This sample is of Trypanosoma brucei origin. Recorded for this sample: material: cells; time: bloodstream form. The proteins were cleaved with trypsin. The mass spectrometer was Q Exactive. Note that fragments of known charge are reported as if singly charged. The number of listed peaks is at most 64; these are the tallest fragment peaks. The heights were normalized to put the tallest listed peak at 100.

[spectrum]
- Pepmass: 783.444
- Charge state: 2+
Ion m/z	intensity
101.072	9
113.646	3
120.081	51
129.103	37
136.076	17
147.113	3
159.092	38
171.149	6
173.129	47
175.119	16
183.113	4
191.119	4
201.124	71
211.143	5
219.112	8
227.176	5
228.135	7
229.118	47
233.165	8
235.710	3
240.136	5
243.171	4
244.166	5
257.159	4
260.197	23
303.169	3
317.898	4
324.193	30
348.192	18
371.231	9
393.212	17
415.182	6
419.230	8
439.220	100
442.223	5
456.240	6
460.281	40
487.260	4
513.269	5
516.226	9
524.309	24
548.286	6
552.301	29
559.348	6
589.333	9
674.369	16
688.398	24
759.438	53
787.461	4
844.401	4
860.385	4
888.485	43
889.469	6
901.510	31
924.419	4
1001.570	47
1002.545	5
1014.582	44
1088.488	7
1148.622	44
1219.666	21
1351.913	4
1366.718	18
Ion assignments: 260.197 [y2], 460.281 [y4], 559.348 [y5], 674.369 [y6], 787.461 [y7], 901.510 [y8], 1014.582 [y9], 324.193 [b3], 439.220 [b4], 552.301 [b5], 243.171 [y2-NH3], 371.231 [y3-H2O], 183.113 [a2], 524.309 [a5], 415.182 [int. DVAE], 101.072 [imm(Q)]
Putative IDs:
1. [Gln->pyro-Glu]-QVLDILNIDVAEKI, high
Formula: C71H120N16O23; Calculated mass: 1564.8712 Da; Matched intensity: 33%; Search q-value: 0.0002; Protein: arginine--tRNA ligase (Tb11.46.0008, Q386W0); Residues: 679-692; Precursor neutral mass: 1564.873 Da; Order not shown by the fragments: Q1-L3, A11-E12, K13-I14